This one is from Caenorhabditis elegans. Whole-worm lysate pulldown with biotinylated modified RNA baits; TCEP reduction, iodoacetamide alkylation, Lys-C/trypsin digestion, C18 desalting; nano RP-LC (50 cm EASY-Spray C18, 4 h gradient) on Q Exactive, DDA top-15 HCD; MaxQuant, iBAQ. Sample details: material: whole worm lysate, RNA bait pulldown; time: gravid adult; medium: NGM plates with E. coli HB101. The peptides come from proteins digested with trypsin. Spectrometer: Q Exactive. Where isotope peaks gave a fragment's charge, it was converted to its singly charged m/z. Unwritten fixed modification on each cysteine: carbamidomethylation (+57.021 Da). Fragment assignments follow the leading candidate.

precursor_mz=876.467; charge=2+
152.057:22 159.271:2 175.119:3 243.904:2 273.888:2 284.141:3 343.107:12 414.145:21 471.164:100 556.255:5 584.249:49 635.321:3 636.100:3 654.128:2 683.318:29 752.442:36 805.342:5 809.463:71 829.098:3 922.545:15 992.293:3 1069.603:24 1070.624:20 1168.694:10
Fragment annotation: 175.12 = y1 +R | 752.44 = y7 | 809.46 = y8 +G | 922.55 = y9 +I | 343.11 = b3 +CAQ[Ammonia-loss] | 414.15 = b4 +A | 471.16 = b5 +G | 584.25 = b6 +L | 683.32 = b7 +V | 556.26 = a6
Proposed sequence: CAQ[Ammonia-loss]AGLVFIGPPAQAIR
Est. probability: 75%
Other contenders: n/a